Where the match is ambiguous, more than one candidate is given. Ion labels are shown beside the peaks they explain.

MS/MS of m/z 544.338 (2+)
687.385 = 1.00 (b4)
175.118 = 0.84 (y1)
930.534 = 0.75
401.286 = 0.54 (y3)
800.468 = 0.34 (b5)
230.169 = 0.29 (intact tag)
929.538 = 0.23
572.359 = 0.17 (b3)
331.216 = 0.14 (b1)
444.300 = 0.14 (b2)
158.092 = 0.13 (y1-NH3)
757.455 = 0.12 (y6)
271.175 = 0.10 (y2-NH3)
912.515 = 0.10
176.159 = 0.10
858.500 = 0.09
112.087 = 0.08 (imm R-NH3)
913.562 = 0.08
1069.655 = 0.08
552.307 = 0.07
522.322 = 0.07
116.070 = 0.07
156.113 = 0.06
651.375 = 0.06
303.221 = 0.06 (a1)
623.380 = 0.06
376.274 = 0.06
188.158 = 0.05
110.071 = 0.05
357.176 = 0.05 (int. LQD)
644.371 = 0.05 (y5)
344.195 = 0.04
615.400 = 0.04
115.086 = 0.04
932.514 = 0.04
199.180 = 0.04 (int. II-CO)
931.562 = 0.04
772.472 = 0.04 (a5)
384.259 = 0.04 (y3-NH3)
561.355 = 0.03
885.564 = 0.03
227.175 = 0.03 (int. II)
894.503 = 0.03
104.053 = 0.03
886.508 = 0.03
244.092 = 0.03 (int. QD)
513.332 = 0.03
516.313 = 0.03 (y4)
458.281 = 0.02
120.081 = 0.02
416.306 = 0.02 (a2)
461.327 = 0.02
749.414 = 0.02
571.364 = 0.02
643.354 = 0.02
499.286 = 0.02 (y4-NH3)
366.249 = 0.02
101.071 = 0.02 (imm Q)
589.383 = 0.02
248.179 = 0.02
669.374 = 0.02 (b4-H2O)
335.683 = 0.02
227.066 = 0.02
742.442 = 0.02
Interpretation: [TMT6plex]-TLQDIIR
Reliability: weak
Alternatives: [TMT6plex]-TLQDLLR [weak]
The I/L forms fit the peaks equally well.

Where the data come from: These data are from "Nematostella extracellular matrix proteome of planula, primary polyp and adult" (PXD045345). The sample was sourced from Nematostella vectensis. Recorded for this sample: material: decellularized mesoglea (extracellular matrix). For digestion, trypsin was used. Spectrometer: Q Exactive.